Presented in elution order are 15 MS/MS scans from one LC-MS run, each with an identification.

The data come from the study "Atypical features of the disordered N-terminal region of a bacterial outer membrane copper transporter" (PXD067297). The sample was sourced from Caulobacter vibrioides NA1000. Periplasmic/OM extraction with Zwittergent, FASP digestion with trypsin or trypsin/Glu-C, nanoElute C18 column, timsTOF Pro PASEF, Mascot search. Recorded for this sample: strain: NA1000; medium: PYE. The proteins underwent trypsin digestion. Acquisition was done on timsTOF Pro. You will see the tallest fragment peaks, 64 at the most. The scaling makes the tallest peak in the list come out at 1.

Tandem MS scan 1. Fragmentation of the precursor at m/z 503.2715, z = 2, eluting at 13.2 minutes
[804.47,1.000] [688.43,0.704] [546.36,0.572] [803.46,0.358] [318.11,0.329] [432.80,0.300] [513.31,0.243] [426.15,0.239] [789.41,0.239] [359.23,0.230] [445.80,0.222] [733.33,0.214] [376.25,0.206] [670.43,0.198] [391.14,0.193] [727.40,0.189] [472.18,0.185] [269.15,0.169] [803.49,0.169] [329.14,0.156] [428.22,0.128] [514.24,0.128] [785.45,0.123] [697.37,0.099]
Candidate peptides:
1) AMDAAGIKTK (prob. 90%)
Fragment annotation: 376.25 y3 +KTK | 546.36 y5 +GI | 688.43 y7 +AA | 803.46 y8 +D | 318.11 b3 +AMD | 359.23 y3-17 | 670.43 y7-18 | 785.45 y8-18

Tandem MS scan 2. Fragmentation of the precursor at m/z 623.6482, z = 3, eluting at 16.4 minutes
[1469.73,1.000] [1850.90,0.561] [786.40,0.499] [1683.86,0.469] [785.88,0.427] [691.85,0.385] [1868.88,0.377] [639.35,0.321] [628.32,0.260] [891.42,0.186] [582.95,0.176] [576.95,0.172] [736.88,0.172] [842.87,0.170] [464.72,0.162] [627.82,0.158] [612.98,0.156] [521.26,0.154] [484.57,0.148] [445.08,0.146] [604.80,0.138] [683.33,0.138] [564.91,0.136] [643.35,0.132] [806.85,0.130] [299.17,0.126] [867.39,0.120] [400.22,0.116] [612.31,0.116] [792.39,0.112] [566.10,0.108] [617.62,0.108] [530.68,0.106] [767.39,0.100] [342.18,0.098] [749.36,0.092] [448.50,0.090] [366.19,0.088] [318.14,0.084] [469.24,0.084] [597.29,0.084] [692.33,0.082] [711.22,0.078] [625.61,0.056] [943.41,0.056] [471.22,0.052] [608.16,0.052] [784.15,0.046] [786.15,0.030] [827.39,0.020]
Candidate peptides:
1) ANLTSQNVISSDGHGGRR (prob. 90%)
Fragment annotation: 639.35 y6 | 464.72 y9^2 +SSD | 521.26 y10^2 +I | 627.82 y12^2 +NV | 691.85 y13^2 +Q | 1469.73 y14 +S | 785.88 y15^2 +T | 1683.86 y16 +L | 299.17 b3 +ANL | 400.22 b4 +T | 683.33 y13-17^2 | 469.24 b5-18 | 597.29 b6-18 | 342.18 internal-QNV

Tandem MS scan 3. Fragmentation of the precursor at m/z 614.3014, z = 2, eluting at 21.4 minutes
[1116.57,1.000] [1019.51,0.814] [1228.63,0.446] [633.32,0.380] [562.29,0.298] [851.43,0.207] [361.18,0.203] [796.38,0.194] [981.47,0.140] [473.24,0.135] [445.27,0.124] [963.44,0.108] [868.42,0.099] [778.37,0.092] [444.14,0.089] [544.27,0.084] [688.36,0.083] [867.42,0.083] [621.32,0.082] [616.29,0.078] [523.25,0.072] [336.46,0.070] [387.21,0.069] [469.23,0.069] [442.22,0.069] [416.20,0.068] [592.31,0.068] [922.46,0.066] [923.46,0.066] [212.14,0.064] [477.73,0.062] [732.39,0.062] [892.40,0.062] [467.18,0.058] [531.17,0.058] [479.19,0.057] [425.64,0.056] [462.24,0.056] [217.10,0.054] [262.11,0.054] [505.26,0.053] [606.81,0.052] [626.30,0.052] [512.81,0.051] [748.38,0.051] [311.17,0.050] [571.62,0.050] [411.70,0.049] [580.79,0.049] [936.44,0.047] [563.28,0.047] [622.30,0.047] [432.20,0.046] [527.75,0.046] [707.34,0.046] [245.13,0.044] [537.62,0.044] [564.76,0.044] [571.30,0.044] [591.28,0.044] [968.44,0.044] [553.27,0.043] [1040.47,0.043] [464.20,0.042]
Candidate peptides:
1) (-17.03)-QPTGEAAQTVSR (prob. 85%)
Fragment annotation: 732.39 y7 | 1019.51 y10 +TGE | 1116.57 y11 +P

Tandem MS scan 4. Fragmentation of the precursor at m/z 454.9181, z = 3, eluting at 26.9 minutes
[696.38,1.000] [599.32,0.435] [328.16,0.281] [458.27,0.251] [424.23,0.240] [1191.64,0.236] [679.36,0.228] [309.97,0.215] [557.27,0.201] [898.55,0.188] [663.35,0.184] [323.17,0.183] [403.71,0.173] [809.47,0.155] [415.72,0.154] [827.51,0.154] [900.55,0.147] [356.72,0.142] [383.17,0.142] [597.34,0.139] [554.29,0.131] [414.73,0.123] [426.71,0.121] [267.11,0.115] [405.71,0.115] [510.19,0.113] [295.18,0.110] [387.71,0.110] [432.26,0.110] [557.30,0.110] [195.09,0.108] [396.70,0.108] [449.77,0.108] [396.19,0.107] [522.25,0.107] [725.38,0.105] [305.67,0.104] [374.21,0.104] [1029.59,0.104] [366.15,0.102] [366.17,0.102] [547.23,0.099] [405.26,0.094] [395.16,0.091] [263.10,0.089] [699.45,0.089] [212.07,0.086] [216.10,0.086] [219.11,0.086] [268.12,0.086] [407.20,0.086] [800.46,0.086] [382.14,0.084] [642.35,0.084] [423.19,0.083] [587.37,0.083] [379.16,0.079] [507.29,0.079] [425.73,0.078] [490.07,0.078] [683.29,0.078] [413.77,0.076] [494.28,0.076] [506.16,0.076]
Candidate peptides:
1) AVYMAQLKPVSR (prob. 90%)
Fragment annotation: 458.27 y4 | 699.45 y6 +LK | 827.51 y7 +Q | 898.55 y8 +A | 449.77 y8^2 | 1029.59 y9 +M | 405.26 y7-18^2

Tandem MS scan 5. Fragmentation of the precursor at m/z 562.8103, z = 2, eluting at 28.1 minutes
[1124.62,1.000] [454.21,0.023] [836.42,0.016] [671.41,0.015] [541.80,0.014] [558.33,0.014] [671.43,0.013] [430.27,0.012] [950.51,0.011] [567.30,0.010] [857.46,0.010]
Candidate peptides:
1) (-17.03)-QRADLQAALR (prob. 90%)
Fragment annotation: 430.27 y4 | 558.33 y5 +Q | 671.41 y6 +L | 454.21 b4 | 567.30 b5 +L | 950.51 b9 | 1124.62 precursor

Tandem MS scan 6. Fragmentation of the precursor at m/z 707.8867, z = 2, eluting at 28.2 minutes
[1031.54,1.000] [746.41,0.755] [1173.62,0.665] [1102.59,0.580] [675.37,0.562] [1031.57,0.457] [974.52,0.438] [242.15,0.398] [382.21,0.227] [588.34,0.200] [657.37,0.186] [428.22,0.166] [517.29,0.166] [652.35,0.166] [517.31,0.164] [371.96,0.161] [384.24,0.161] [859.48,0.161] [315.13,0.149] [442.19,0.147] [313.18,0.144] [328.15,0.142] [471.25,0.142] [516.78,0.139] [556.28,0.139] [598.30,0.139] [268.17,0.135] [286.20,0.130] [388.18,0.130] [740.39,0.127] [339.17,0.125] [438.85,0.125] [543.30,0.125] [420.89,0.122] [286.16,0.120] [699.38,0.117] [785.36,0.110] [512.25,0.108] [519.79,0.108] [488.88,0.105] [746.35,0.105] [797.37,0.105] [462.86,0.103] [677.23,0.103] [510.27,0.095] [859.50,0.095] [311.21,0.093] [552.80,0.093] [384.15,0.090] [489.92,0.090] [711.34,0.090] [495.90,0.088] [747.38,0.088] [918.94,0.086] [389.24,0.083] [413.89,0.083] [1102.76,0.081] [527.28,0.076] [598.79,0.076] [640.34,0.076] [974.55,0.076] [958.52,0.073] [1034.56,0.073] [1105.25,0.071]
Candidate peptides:
1) AAVAAGDLASAQTIR (prob. 99%)
Fragment annotation: 517.31 y4 | 588.34 y5 +A | 675.37 y6 +S | 746.41 y7 +A | 859.50 y8 +L | 974.52 y9 +D | 1031.54 y10 +G | 1102.59 y11 +A | 1173.62 y12 +A | 242.15 b3 +AAV | 313.18 b4 +A | 556.28 b7 +AGD | 740.39 b9 +LA | 657.37 y6-18 | 315.13 internal-AAGD | 388.18 internal-SAQT

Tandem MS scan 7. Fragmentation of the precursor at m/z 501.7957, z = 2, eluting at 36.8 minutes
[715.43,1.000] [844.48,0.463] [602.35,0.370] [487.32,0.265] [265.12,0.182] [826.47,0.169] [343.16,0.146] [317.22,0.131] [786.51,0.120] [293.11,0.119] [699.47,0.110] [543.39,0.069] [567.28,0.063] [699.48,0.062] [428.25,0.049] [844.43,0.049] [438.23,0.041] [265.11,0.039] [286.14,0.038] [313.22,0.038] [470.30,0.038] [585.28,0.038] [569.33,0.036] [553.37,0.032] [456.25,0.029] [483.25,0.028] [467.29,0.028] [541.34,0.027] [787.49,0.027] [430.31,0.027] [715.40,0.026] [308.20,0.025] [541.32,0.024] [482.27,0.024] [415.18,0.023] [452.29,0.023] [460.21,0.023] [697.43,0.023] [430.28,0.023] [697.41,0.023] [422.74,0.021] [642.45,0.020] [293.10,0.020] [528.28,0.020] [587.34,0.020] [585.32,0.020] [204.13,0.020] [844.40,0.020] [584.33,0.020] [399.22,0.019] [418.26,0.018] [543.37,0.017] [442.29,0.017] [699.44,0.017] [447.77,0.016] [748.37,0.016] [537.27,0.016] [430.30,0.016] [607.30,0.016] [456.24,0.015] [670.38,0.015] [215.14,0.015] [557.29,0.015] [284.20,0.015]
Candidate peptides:
1) DTSGVLLLGK (prob. 90%)
Fragment annotation: 204.13 y2 +GK | 317.22 y3 +L | 430.31 y4 +L | 543.39 y5 +L | 642.45 y6 +V | 699.47 y7 +G | 786.51 y8 +S | 460.21 b5 | 313.22 y6-17^2

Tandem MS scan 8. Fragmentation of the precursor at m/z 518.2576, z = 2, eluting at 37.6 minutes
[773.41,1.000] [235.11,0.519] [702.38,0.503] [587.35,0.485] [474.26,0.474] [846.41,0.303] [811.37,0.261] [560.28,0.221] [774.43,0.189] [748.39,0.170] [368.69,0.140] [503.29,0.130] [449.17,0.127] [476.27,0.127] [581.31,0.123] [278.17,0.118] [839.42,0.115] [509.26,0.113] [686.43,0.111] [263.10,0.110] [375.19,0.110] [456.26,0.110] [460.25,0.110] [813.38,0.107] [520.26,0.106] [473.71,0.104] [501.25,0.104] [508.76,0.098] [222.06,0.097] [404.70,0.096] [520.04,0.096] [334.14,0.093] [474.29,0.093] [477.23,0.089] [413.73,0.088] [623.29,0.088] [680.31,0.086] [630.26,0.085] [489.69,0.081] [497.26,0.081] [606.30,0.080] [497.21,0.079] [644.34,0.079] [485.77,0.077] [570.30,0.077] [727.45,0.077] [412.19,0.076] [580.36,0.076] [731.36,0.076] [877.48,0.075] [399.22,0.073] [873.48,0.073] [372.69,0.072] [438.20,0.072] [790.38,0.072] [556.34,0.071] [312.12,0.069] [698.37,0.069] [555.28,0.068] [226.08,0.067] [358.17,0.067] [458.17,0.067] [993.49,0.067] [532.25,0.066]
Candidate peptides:
1) DFADLVEAR (prob. 99%)
Fragment annotation: 474.26 y4 | 587.35 y5 +L | 702.38 y6 +D | 773.41 y7 +A | 263.10 b2 +DF | 334.14 b3 +A | 449.17 b4 +D | 358.17 y3-17 | 456.26 y4-18 | 235.11 a2 | 509.26 precursor-18^2 | 399.22 internal-ADLV

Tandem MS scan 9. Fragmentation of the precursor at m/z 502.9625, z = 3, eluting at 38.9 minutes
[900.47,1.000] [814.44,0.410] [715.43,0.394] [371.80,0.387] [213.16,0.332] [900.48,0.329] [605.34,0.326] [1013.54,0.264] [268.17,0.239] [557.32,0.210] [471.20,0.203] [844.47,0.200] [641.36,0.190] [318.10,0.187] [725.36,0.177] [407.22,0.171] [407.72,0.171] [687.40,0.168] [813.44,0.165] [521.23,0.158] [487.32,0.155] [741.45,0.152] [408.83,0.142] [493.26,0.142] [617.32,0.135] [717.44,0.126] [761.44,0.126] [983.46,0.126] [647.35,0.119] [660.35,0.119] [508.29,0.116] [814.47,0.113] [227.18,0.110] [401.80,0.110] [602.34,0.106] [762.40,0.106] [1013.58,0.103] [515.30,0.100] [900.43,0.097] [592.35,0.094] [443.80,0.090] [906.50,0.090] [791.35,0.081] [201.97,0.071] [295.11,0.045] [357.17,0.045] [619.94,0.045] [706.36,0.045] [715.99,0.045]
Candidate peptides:
1) LLAPVLSPVAHYAR (prob. 90%)
Fragment annotation: 617.32 y5 | 813.44 y7 +PV | 407.22 y7^2 | 900.47 y8 +S | 1013.54 y9 +L | 605.34 y11^2 +PV | 407.72 y7^2 isotope

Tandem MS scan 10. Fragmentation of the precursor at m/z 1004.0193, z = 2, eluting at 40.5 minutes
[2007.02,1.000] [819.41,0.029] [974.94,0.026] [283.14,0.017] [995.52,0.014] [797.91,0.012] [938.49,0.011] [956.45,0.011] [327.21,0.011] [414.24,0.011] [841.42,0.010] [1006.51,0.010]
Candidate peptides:
1) NLVSEPANILHPEEFAAR (prob. 90%)
Fragment annotation: 819.41 y7 | 327.21 b3 +NLV | 414.24 b4 +S | 938.49 y17-17^2 | 995.52 precursor-17^2

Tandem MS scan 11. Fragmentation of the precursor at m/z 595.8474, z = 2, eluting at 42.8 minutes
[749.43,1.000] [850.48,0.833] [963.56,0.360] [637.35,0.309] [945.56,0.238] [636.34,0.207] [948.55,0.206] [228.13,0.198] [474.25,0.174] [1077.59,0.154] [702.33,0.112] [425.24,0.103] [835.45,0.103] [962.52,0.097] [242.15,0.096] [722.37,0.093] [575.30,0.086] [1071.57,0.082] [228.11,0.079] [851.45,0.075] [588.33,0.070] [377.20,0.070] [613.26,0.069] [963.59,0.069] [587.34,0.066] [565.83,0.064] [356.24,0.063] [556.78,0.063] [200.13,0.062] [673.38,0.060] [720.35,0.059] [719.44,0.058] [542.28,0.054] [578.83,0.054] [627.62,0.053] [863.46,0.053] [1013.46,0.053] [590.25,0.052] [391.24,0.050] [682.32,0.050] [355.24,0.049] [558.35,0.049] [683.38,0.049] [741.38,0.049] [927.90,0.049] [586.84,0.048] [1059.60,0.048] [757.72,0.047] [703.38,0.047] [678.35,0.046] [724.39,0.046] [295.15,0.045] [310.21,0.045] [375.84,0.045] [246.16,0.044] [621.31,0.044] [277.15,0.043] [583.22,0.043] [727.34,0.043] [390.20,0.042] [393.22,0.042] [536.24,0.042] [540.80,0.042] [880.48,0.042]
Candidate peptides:
1) INLTLYNLAR (prob. 99%)
Fragment annotation: 246.16 y2 +AR | 636.34 y5 +YNL | 749.43 y6 +L | 850.48 y7 +T | 963.56 y8 +L | 1077.59 y9 +N | 228.13 b2 +IN | 945.56 y8-18 | 1059.60 y9-18 | 425.24 b4-17 | 586.84 precursor-18^2 | 587.34 precursor-17^2 | 277.15 internal-LY
Probably co-isolated: LQLLFTPTEK (2+, m/z 595.34): 242.15 b2 | 377.20 y3 | 474.25 y4 | 722.37 y6 | 835.45 y7

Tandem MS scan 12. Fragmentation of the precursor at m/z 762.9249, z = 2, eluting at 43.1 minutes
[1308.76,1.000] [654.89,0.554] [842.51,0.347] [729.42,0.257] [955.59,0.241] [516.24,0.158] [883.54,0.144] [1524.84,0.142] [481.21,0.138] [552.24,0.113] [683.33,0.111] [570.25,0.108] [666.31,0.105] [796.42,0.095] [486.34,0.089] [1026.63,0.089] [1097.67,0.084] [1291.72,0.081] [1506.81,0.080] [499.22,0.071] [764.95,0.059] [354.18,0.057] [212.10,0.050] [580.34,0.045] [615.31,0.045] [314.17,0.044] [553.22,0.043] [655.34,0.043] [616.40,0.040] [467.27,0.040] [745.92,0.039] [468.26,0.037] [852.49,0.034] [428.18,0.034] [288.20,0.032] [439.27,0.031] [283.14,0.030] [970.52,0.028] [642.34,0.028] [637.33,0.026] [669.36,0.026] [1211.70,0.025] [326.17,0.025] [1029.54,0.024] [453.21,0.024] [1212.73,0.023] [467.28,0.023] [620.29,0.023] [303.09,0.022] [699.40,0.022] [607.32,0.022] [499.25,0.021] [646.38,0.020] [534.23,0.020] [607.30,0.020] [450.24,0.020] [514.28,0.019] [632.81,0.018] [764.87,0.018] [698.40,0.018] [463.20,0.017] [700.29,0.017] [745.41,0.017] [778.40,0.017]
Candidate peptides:
1) ESPNAAIINEVVLR (prob. 99%)
Fragment annotation: 288.20 y2 +LR | 486.34 y4 +VV | 729.42 y6 +NE | 842.51 y7 +I | 955.59 y8 +I | 1026.63 y9 +A | 1097.67 y10 +A | 1211.70 y11 +N | 1308.76 y12 +P | 654.89 y12^2 | 698.40 y13^2 +S | 428.18 b4 | 499.22 b5 +A | 570.25 b6 +A | 796.42 b8 +II | 481.21 b5-18 | 552.24 b6-18 | 553.22 b6-17 | 666.31 b7-17 | 1524.84 precursor | 212.10 internal-PN | 354.18 internal-PNAA | 580.34 internal-PNAAII

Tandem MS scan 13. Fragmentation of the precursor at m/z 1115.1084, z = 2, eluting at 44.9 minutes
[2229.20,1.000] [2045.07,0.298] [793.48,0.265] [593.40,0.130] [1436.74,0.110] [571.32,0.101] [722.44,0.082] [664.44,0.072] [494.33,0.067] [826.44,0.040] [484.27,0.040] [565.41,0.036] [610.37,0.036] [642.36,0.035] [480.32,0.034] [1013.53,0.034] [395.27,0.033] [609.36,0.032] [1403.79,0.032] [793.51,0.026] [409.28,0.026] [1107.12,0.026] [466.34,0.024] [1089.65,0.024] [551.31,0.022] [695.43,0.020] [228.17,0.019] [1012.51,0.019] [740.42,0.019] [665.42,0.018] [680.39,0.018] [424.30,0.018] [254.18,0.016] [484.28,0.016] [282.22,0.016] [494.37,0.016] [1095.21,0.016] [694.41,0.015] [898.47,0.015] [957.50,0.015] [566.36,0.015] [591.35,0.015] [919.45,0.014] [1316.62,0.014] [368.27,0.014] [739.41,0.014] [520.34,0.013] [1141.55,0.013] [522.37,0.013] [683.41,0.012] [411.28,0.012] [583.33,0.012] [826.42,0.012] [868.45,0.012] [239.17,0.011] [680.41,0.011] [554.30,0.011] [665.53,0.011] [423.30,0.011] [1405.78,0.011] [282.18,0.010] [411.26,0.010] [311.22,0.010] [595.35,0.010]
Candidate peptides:
1) LAPIVVAEPVVEDASPAPVAER (prob. 99%)
Fragment annotation: 571.32 y5 | 642.36 y6 +A | 739.41 y7 +P | 826.44 y8 +S | 1012.51 y10 +DA | 1141.55 y11 +E | 1436.74 y14 +PVV | 868.45 y17^2 +VAE | 2045.07 y20 +PIV | 282.18 b3 +LAP | 395.27 b4 +I | 494.33 b5 +V | 593.40 b6 +V | 664.44 b7 +A | 793.48 b8 +E | 1403.79 b14 | 554.30 y5-17 | 466.34 a5 | 565.41 a6 | 2229.20 precursor | 409.28 internal-PIVV | 480.32 internal-PIVVA | 609.36 internal-PIVVAE

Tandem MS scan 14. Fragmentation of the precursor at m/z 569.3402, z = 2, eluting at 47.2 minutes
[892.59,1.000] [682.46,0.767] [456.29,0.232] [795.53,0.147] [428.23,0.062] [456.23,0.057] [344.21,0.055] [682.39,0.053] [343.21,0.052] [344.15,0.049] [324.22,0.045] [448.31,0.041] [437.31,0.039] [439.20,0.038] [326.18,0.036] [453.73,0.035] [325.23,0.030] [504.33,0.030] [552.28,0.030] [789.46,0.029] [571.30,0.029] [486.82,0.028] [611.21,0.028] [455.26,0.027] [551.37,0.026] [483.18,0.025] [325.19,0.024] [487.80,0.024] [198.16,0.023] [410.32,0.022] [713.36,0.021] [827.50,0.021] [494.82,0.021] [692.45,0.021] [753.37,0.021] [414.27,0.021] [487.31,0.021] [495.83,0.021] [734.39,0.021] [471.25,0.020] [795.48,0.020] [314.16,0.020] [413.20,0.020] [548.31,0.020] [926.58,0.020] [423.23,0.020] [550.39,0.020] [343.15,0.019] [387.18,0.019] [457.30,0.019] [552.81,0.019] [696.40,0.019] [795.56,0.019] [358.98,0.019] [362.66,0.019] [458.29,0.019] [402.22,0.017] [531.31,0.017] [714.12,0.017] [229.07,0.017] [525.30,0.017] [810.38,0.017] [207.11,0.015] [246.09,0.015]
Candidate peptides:
1) MNPLILIPAR (prob. 98%)
Fragment annotation: 343.21 y3 +PAR | 456.29 y4 +I | 682.46 y6 +IL | 795.53 y7 +L | 892.59 y8 +P | 246.09 b2 +MN | 343.15 b3 +P | 456.23 b4 +L | 682.39 b6 +IL | 795.48 b7 +I | 326.18 y3-17 | 439.20 b4-17 | 552.28 b5-17 | 428.23 a4 | 324.22 internal-PLI | 437.31 internal-PLIL | 550.39 internal-PLILI

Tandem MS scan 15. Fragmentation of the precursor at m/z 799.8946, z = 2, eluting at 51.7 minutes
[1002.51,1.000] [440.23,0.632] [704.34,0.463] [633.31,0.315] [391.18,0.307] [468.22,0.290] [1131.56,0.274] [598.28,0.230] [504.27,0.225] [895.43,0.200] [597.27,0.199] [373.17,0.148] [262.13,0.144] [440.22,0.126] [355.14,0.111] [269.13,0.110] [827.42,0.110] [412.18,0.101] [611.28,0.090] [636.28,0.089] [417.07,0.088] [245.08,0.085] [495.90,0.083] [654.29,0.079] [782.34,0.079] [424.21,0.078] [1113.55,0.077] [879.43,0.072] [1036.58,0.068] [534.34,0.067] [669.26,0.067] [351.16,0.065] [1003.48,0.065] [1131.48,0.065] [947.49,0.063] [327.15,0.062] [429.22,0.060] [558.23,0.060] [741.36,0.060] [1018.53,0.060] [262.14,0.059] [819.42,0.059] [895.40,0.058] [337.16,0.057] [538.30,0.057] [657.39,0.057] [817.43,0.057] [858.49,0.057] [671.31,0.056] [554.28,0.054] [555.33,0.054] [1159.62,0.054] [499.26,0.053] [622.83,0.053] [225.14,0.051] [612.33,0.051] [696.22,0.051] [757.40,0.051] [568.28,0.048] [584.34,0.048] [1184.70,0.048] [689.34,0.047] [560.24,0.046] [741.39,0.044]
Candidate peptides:
1) (-17.03)-QGWIEGQIAEIEDK (prob. 90%)
Fragment annotation: 262.14 y2 +DK | 391.18 y3 +E | 504.27 y4 +I | 633.31 y5 +E | 704.34 y6 +A | 817.43 y7 +I | 1002.51 y9 +GQ | 1131.56 y10 +E | 622.83 y11^2 +I | 355.14 b3 +(-17.03)-QGW | 468.22 b4 +I | 597.27 b5 +E | 654.29 b6 +G | 782.34 b7 +Q | 895.43 b8 +I | 373.17 y3-18 | 1113.55 y10-18 | 636.28 b6-18 | 440.23 a4 | 245.08 internal-ED